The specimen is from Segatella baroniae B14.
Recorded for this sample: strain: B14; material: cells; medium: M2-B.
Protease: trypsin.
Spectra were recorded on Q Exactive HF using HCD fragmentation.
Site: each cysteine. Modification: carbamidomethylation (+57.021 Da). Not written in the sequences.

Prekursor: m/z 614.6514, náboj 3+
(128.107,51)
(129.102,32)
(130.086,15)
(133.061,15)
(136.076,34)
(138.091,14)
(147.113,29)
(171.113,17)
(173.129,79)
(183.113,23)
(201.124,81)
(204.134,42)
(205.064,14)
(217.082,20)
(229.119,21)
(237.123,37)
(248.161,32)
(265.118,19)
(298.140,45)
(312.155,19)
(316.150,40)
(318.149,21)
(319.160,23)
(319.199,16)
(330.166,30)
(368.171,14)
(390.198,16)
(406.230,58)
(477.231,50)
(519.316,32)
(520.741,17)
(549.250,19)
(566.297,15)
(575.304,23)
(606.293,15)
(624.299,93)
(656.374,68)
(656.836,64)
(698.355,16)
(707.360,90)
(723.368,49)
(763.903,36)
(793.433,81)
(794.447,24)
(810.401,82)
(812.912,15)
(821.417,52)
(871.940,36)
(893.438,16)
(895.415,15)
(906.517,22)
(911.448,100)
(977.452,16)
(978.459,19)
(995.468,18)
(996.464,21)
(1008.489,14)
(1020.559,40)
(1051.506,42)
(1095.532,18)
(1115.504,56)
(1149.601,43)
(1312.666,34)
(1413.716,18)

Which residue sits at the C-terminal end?
K, lysine.

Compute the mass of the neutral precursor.
1840.932 Da, from (m/z − 1.00728) × 3.

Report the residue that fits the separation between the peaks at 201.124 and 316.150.
The residue mass of aspartate (D) is 115.027, which matches the gap of 115.026.

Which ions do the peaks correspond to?
147.11 [y1 +K]; 248.16 [y2 +T]; 319.20 [y3 +A]; 406.23 [y4 +S]; 519.32 [y5 +I]; 656.37 [y6 +H]; 793.43 [y7 +H]; 906.52 [y8 +I]; 1020.56 [y9 +N]; 1149.60 [y10 +E]; 575.30 [y10²⁺]; 1312.67 [y11 +Y]; 656.84 [y11²⁺]; 1413.72 [y12 +T]; 707.36 [y12²⁺]; 763.90 [y13²⁺ +L]; 821.42 [y14²⁺ +D]; 871.94 [y15²⁺ +T]; 201.12 [b2 +VT]; 316.15 [b3 +D]; 129.10 [y1-H2O]; 130.09 [y1-NH3]; 566.30 [y10-H2O²⁺]; 698.36 [y12-H2O²⁺]; 183.11 [b2-H2O]; 298.14 [b3-H2O]; 173.13 [a2]; 217.08 [int. TD]; 229.12 [int. DL]; 237.12 [int. TY-CO]; 265.12 [int. TY]; 312.16 [int. TDL-H2O]; 330.17 [int. TDL]; 136.08 [imm Y]

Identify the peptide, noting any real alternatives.
VTDLTYENIHHISATK
Probability: 99%